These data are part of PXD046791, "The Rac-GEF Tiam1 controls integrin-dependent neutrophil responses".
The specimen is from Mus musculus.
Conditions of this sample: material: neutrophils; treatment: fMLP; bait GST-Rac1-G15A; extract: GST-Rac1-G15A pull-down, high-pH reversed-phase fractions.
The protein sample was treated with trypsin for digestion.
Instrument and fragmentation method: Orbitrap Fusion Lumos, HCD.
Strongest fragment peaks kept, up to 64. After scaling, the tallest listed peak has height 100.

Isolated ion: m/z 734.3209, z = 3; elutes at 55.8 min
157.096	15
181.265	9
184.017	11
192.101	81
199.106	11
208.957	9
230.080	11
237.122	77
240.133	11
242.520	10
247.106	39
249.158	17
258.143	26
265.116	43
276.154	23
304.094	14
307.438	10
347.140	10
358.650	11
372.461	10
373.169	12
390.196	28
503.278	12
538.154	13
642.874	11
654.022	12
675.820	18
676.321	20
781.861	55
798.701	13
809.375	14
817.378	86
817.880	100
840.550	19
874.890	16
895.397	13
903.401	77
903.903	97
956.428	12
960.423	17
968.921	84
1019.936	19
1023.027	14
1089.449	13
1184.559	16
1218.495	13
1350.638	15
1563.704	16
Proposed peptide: YTMGDAPDFDRS(+27.99)QWLNEK
Certainty: 80%
Also possible: none in contention
Precursor neutral mass: 2199.941 Da
Matched peaks:
* 276.154 = y2
* 390.196 = y3
* 503.278 = y4
* 1350.638 = y10
* 675.820 = y10^2
* 781.861 = y12^2
* 817.378 = y13^2
* 874.890 = y14^2
* 903.401 = y15^2
* 968.921 = y16^2
* 265.116 = b2
* 258.143 = y2-H2O
* 373.169 = y3-NH3
* 247.106 = b2-H2O
* 237.122 = a2
* 304.094 = internal MGD
* 676.321 = y10^2 13C
* 817.880 = y13^2 13C
* 903.903 = y15^2 13C